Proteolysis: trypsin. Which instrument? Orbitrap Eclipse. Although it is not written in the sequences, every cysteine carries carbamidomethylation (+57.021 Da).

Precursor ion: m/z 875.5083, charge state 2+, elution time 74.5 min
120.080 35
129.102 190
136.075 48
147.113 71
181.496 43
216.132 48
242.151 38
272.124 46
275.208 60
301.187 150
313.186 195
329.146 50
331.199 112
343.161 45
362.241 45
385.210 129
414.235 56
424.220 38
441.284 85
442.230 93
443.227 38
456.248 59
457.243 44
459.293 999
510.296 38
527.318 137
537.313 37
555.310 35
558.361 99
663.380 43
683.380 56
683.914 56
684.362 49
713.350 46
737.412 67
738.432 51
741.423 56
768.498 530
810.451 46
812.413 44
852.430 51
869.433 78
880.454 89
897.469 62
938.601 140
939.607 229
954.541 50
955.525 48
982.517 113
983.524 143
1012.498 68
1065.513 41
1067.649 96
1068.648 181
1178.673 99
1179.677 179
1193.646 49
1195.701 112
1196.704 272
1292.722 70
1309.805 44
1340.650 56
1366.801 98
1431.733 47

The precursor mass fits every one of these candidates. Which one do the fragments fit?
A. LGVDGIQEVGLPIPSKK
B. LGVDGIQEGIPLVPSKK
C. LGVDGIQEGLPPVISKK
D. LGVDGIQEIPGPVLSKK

Chosen: B (LGVDGIQEGIPLVPSKK). How many b and y ions does each candidate match? 12 for A, 16 for B, 14 for C and 11 for D.

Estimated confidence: confident
Fragment ions: y1-H2O (129.102); y1 (147.113); int(SK) (216.132); int(IQ) (242.151); int(GVD) (272.124); y2 (275.208); int(PSK) (313.186); int(GVDG) (329.146); y3 (362.241); b4 (385.210); a5 (414.235); b5-H2O (424.220); y4-H2O (441.284); b5 (442.230); y4 (459.293); a6 (527.318); b6-H2O (537.313); b6 (555.310); y5 (558.361); b7 (683.380); y7 (768.498); y16-NH3^2+ (810.451); b8 (812.413); b9 (869.433); y9 (938.601); b10 (982.517); y10 (1067.649); y11-NH3 (1178.673); y11 (1195.701)